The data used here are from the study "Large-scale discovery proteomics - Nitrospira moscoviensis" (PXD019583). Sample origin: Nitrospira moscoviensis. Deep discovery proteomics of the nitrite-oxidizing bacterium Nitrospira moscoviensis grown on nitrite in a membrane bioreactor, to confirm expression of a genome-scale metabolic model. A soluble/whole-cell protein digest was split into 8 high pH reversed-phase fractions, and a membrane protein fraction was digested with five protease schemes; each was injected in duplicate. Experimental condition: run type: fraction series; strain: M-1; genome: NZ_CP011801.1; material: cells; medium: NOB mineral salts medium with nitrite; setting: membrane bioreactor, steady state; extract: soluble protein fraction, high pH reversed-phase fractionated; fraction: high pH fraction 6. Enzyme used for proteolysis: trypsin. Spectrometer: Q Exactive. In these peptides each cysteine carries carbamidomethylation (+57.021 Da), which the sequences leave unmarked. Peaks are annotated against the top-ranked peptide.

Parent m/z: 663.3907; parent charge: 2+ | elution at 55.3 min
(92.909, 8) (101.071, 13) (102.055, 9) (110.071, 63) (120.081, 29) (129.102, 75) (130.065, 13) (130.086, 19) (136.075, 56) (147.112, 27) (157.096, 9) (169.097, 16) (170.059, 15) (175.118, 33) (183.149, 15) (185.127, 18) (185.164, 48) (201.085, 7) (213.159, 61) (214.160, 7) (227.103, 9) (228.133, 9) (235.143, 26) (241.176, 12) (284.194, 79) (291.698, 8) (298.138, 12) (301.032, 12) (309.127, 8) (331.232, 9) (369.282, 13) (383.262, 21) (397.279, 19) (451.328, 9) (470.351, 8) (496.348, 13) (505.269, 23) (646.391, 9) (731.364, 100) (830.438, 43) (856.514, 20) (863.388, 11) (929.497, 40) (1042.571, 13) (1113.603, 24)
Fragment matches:
175.118,y1 +R
505.269,y5
731.364,y7 +PE
830.438,y8 +V
929.497,y9 +V
1042.571,y10 +L
1113.603,y11 +A
213.159,b2 +LV
284.194,b3 +A
397.279,b4 +L
496.348,b5 +V
185.164,a2
369.282,a4
185.127,int(AL)
201.085,int(EA)
227.103,int(PE)
298.138,int(PEA)
383.262,int(VALV)
102.055,imm. E
214.160,b2 13C
Best hit: LVALVVPEASATR 99%
Calculated mass: 1324.7715 Da; Protein: AMP-dependent synthetase and ligase (NITMOv2_2743, A0A0K2GDX8); Protein's organism: Nitrospira moscoviensis; Neutral mass: 1324.767 Da; Residues the ladder does not order: L1-V2, P7-E8, A9-T12